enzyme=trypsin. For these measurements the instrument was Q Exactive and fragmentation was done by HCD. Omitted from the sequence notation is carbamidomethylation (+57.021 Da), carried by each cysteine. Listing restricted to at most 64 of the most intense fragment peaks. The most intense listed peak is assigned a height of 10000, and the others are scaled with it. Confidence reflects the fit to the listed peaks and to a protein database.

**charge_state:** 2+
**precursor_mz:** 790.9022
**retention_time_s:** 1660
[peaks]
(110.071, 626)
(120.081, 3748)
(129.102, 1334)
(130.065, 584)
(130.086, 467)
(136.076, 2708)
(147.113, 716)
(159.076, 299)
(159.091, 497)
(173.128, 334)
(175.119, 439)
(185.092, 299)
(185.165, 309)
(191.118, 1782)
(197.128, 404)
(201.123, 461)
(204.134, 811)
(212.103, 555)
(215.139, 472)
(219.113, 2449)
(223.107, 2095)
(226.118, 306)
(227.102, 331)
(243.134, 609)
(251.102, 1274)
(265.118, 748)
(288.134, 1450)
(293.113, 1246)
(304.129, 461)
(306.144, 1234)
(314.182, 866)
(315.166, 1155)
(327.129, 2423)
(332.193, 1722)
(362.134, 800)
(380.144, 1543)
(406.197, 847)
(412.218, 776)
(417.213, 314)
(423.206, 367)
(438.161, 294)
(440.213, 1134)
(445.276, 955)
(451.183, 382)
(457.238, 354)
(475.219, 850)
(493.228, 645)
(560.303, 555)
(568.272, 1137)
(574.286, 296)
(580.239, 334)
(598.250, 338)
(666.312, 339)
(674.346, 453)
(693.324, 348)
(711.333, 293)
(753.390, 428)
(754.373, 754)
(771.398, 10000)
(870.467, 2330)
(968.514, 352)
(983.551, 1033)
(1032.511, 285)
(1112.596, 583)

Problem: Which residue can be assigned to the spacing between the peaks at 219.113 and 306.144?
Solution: The peaks are 87.031 apart, matching serine (S) with residue mass 87.032.

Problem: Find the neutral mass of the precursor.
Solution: 1579.790 Da, the result of (m/z minus 1.00728) times 2.

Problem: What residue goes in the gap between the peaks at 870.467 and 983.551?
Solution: Gap: 113.084 | Match: leucine or isoleucine (L/I) | Residue mass: 113.084

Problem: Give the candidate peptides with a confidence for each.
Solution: FASYELVPNDIQGK - 0.99

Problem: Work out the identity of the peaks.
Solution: F immonium at 120.081; y1-H2O at 129.102; y1-NH3 at 130.086; Y immonium at 136.076; y1 at 147.113; int AS at 159.076; a2 at 191.118; int VP at 197.128; y2 at 204.134; int PN at 212.103; int EL-CO at 215.139; b2 at 219.113; int SY-CO at 223.107; int EL at 243.134; int SY at 251.102; int YE-CO at 265.118; b3-H2O at 288.134; int YE at 293.113; b3 at 306.144; y3-H2O at 314.182; y3-NH3 at 315.166; int PND at 327.129; y3 at 332.193; int SYE-H2O at 362.134; int SYE at 380.144; int YEL at 406.197; int PNDI at 440.213; y4 at 445.276; int ASYE at 451.183; int SYEL at 493.228; y5 at 560.303; int PNDIQ at 568.272; b5-H2O at 580.239; b5 at 598.250; y6 at 674.346; b6-H2O at 693.324; b6 at 711.333; y7-H2O at 753.390; y7-NH3 at 754.373; y7 at 771.398; y8 at 870.467; y9 at 983.551; y10 at 1112.596

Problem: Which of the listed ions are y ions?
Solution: y1, y2, y3, y4, y5, y6, y7, y8, y9 and y10.

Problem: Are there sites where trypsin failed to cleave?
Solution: Count: 0.

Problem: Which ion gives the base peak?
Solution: The signal at m/z 771.398 corresponds to y7, namely the last 7 residues (PNDIQGK), charge 1+.

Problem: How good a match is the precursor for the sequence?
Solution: Theoretical m/z 790.9014; mass error +1.0 ppm.